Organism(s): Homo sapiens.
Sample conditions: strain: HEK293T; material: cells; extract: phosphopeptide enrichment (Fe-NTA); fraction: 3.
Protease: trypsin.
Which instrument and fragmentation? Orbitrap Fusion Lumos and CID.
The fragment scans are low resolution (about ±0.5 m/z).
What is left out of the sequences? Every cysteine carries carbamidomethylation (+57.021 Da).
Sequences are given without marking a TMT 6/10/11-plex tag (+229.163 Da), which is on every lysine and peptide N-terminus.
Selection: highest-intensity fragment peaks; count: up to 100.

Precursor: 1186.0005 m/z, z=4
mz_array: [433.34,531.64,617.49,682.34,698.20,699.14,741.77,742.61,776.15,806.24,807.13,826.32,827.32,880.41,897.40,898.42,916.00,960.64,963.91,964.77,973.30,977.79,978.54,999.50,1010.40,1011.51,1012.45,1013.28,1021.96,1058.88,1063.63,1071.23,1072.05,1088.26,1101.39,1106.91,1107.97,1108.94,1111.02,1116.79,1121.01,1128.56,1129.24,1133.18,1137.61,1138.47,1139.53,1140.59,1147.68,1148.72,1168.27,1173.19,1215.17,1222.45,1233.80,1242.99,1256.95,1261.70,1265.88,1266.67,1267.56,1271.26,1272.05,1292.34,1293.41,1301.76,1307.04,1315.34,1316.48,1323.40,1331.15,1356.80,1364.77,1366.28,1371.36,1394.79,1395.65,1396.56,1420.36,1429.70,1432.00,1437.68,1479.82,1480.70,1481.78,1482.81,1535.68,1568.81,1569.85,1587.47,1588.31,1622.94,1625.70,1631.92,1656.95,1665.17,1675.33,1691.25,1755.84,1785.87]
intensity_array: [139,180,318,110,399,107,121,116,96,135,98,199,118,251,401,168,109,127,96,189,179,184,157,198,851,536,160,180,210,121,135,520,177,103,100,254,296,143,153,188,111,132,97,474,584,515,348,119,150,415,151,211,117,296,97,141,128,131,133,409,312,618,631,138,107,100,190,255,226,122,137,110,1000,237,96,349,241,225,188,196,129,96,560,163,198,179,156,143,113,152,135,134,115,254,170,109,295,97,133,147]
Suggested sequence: FTGYQAIQQQSSSETEGEGGNTADAS(ph)S(ph)EEEGDRVEEDGK
Estimated confidence: 90%
Modified residues: phosphorylation on S26 and phosphorylation on S27; Monoisotopic mass: 4739.9915 Da; Bond coverage: 14 of 38; Source protein: Hepatoma-derived growth factor-related protein 3 (HDGFL3, Q9Y3E1); Protein's organism: Homo sapiens; Neutral mass: 4739.973 Da; Order not shown by the fragments: F1-Y4, S13-E18, G19-N21, T22-E28, G31-V34, E35-D37, G38-K39
Fragment matches: 1010.40: b7, 1271.26: y21++, 1011.51: b7 isotope, 1266.67: b9, 897.40: b6, 698.20: b4, 1394.79: b10, 617.49: y9++, 1267.56: b9 isotope, 880.41: b6-NH3, 1395.65: b10 isotope, 826.32: b5, 1481.78: b11, 1482.81: b11 isotope, 898.42: b6 isotope, 1568.81: b12, 433.34: y2, 806.24: y5, 827.32: b5 isotope, 1215.17: b21++, 1625.70: b28++, 1569.85: b12 isotope, 699.14: b4 isotope